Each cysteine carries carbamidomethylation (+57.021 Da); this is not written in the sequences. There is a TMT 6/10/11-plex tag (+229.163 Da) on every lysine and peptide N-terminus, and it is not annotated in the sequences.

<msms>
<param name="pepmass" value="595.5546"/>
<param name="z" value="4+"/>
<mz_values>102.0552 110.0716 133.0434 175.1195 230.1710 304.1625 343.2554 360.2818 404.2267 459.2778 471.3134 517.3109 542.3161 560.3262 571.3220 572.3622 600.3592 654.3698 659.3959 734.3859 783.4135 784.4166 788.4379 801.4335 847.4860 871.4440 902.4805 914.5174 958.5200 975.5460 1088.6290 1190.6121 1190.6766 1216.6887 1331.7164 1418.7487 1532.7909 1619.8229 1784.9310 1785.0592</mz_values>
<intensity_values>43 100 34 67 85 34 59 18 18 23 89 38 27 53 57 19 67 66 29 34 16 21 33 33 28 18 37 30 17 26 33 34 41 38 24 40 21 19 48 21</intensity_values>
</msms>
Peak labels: Imm-E at 102.0552, Imm-C(cam) at 133.0434, y1+ at 175.1195, intact tag at 230.1710, y2+ at 304.1625, b1+ at 343.2554, b2+ at 471.3134, a3+ at 572.3622, b3+ at 600.3592, y5+ at 847.4860, y6-NH3+ at 958.5200, y6+ at 975.5460, y7+ at 1088.6290, y8+ at 1216.6887, y9+ at 1331.7164, y10+ at 1418.7487, y11+ at 1532.7909, y12+ at 1619.8229
Match: LQECSNSDQLQGKEER (0.99)
Chemical formula: C91[13C]8H165N27[15N]2O36S
Bond coverage: 13 of 15
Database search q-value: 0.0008
Protein: Protein kintoun (DNAAF2, Q9NVR5)
Protein positions: 670-685
Measured neutral mass: 2378.189 Da

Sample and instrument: Organism(s): Homo sapiens. Protease for the digest: trypsin. The peptides were measured on Q Exactive HF-X. Where isotope peaks gave a fragment's charge, it was converted to its singly charged m/z.